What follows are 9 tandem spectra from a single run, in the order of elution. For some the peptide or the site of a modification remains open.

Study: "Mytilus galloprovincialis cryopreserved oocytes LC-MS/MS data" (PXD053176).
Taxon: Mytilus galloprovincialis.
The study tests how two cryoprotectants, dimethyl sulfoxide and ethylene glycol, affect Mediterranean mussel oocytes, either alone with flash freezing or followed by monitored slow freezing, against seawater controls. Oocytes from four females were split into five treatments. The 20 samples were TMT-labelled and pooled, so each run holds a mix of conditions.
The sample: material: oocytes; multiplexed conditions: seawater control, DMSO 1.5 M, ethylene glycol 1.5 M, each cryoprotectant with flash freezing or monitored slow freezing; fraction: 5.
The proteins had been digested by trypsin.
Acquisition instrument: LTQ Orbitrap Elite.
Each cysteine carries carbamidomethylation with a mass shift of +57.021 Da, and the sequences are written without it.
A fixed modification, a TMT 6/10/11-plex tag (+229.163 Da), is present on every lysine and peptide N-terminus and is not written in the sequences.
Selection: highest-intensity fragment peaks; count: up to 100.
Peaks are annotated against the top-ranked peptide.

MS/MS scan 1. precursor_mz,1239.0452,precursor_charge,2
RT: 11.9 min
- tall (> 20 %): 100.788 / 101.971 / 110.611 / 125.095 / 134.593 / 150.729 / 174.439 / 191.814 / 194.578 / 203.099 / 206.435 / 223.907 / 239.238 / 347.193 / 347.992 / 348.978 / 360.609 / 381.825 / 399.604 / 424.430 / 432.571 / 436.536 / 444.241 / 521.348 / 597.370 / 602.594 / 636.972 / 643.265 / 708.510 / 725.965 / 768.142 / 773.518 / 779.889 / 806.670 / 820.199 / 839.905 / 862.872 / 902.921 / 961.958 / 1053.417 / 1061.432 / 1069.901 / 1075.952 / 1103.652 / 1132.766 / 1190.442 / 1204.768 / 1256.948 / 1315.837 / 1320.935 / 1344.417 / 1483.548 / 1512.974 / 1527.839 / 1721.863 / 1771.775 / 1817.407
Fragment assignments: none
Best hit: not identified
Measured neutral mass: 2476.076 Da

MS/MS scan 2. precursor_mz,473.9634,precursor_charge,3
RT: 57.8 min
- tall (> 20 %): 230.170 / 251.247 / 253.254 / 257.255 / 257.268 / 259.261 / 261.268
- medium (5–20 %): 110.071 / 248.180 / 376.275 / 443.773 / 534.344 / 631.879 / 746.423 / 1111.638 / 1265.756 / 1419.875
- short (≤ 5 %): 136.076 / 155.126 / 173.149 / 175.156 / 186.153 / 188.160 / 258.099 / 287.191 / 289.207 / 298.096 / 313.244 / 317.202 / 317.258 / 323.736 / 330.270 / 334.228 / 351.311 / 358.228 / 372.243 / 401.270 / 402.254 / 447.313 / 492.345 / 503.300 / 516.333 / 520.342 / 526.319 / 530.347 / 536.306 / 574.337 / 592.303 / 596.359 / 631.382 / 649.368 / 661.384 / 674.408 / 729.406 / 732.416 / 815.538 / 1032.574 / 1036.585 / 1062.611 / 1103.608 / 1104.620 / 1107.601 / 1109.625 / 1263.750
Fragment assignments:
mz,ion
376.275,y1
447.313,y2
534.344,y3
649.368,y4
746.423,y5
317.202,b1
443.773,b4^2+
516.333,y3-H2O
289.207,a1
1419.875,p
230.170,whole tag
Best hit: SKPDSAK - fairly high
Measured neutral mass: 1418.868 Da

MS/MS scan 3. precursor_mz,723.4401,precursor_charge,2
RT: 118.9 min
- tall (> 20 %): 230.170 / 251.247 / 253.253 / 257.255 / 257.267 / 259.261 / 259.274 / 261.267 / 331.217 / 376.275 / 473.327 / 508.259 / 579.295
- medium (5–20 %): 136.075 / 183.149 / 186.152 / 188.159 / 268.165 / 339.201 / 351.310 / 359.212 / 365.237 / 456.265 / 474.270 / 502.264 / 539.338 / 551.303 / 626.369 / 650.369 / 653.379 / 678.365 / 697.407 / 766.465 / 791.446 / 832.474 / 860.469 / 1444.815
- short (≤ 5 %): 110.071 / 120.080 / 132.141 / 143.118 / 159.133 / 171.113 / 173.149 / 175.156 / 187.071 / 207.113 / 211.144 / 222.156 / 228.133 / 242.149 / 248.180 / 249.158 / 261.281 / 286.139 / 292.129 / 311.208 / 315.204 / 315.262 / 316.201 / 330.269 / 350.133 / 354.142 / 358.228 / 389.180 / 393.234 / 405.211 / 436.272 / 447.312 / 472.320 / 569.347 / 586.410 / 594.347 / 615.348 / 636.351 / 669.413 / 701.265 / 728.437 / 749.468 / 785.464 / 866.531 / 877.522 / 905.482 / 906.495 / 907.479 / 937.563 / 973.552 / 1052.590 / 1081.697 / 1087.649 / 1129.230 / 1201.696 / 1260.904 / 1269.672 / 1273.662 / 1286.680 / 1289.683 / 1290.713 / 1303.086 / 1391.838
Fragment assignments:
mz,ion
376.275,y1
473.327,y2
586.410,y3
359.212,b1
569.347,b3
626.369,b4
860.469,b6
973.552,b7
1052.590,b8-H2O
331.217,a1
832.474,a6
120.080,imm. F
230.170,whole tag
Best hit: ELPGFSIPK - medium
Measured neutral mass: 1444.866 Da
Probably co-isolated: YDAVLNYK (2+, m/z 722.42): b2 508.259, y2 539.338, b3 579.295, y3 653.379, b4 678.365, y4 766.465, b5 791.446

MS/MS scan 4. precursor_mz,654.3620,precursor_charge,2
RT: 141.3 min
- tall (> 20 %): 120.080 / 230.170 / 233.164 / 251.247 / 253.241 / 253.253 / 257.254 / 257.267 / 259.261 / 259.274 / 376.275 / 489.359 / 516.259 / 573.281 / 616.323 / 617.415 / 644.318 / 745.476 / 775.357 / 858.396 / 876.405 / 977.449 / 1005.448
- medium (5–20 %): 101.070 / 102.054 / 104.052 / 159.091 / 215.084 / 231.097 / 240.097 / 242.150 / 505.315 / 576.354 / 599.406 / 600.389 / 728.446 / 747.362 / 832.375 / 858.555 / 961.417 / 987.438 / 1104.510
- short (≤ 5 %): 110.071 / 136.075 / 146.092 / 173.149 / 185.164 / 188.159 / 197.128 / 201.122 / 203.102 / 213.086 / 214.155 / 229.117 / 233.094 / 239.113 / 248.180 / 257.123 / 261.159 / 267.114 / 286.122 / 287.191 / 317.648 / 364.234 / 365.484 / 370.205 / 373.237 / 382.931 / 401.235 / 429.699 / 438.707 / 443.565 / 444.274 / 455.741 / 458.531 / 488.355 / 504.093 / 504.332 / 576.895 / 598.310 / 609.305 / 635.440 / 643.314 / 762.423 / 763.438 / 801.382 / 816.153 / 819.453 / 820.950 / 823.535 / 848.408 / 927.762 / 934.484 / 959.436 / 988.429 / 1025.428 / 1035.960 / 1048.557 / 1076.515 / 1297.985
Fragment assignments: none
Best hit: no confident match
Measured neutral mass: 1306.709 Da

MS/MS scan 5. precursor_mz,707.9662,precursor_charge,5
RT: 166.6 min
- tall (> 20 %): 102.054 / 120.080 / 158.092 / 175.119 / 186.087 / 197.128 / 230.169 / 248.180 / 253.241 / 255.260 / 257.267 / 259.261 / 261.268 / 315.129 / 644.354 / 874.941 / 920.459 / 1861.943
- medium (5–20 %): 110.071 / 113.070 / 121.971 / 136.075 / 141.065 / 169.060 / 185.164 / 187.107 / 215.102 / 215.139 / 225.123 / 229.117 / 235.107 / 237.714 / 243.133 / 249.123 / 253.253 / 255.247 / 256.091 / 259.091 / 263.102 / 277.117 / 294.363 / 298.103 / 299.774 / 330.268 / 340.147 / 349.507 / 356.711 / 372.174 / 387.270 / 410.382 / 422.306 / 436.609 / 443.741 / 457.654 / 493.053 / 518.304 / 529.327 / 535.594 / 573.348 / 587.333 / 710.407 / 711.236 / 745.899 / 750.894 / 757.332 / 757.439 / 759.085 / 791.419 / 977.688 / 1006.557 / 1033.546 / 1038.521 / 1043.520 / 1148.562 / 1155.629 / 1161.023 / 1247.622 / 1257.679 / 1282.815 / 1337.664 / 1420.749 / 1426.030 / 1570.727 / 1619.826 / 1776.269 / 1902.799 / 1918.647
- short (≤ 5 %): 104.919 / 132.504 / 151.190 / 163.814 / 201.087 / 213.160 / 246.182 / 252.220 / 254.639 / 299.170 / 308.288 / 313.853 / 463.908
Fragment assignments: none
Best hit: not identified
Measured neutral mass: 3534.795 Da

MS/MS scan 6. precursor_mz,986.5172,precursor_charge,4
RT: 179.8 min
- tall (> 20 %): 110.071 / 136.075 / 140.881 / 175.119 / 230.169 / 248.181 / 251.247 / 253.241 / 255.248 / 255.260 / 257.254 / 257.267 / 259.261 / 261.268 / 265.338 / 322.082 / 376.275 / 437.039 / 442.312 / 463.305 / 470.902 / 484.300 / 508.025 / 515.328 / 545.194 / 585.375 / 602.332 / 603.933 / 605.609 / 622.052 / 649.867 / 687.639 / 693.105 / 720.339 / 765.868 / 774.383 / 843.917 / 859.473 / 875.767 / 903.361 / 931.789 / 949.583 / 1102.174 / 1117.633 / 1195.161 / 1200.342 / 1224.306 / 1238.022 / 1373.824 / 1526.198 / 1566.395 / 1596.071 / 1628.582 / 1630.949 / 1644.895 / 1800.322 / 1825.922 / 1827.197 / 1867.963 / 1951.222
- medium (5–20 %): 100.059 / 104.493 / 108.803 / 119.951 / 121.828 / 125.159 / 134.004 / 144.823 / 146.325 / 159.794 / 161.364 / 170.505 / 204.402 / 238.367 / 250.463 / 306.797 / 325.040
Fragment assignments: none
Best hit: not identified
Measured neutral mass: 3942.040 Da

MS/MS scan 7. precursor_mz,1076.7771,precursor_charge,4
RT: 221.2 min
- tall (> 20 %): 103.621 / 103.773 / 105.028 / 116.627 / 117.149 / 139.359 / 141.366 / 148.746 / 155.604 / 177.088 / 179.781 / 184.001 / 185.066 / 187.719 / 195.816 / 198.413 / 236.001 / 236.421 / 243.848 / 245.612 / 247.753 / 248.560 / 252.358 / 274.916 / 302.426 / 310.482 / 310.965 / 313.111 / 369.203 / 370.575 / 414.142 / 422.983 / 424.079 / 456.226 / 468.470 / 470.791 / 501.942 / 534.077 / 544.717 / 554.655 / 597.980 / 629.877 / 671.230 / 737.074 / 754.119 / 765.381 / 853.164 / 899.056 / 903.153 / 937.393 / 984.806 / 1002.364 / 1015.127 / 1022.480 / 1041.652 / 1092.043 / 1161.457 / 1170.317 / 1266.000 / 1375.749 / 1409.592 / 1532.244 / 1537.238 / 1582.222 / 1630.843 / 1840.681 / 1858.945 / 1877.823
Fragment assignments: none
Best hit: unidentified
Measured neutral mass: 4303.079 Da

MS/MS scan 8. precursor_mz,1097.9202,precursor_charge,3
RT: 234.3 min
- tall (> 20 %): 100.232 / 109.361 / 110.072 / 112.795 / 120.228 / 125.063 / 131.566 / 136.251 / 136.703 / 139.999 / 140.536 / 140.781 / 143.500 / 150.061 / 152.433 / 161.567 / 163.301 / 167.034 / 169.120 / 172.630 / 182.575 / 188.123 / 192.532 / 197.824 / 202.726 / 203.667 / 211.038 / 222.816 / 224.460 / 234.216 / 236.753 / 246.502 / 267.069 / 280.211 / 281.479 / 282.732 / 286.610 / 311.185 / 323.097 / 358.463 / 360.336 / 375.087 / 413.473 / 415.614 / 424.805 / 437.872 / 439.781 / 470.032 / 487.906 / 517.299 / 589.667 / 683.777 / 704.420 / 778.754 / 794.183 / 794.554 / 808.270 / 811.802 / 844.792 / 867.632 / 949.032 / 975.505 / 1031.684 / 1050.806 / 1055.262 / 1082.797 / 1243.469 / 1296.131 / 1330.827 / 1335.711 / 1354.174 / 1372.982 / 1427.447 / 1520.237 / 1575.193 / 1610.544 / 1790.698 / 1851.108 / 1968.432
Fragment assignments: none
Best hit: no reliable match
Measured neutral mass: 3290.739 Da

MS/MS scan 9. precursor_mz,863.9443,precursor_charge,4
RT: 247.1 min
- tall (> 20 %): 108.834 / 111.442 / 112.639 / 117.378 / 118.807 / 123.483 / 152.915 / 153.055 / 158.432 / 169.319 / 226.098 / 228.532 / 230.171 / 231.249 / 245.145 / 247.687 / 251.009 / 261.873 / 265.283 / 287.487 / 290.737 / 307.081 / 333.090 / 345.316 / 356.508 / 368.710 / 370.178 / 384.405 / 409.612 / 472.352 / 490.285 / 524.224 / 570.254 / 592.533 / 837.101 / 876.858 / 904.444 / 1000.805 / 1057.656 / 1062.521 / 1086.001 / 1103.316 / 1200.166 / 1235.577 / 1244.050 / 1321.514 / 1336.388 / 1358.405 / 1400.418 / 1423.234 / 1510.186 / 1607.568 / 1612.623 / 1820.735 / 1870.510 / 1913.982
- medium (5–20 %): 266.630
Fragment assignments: none
Best hit: unassigned
Measured neutral mass: 3451.748 Da